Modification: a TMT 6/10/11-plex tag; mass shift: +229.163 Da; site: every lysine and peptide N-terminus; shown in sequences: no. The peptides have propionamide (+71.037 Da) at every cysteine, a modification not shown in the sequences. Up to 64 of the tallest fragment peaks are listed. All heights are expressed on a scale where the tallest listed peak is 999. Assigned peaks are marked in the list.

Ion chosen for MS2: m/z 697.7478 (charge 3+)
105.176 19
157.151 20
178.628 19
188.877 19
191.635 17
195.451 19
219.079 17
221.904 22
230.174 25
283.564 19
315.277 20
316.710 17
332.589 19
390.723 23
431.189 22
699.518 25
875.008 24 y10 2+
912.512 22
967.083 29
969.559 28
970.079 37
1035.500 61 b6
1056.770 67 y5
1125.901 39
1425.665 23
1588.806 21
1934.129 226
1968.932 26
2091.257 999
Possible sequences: {"LQTCCDKPLLK": "low"}

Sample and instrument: Species: Mus musculus. Experimental condition: material: brain myelin; mixed conditions: wild type and FA2H knockout at 6, 13 and 17 months. The peptides result from digestion with trypsin. Instrument used: LTQ Orbitrap Velos. The software merged each recognised isotope cluster into one peak at charge 1.